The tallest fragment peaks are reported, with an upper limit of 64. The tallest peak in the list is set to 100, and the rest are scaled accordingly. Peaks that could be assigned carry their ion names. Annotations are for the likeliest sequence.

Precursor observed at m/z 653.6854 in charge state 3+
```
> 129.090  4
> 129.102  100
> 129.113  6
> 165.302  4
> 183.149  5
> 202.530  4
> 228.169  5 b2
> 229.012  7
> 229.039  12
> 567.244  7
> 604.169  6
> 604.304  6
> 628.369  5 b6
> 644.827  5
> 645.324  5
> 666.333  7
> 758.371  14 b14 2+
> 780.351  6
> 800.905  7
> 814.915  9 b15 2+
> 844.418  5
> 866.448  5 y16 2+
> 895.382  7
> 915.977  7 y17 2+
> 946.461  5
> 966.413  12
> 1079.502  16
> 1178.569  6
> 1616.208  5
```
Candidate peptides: {"KVASLEESEGNKQDLKAL": "fairly high, 90%"}
Modified residues: none | Elemental formula: C83H143N23O31 | Calculated mass: 1958.0320 Da | Precursor mass error: +1.2 ppm | Explained intensity: 15% | Bond coverage: 5 of 17 | Protein match: Cytoskeleton-associated protein 4 (CKAP4, Q07065) | Location: 272-289 | Measured neutral mass: 1958.034 Da

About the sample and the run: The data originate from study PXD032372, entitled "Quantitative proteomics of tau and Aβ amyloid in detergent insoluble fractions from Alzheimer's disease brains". Taxon: Homo sapiens. Sample conditions: material: frontal cortex; clinical group: Alzheimer's disease. Proteins were subjected to digestion with Lys-N. How were the spectra acquired? On Orbitrap Eclipse, using HCD.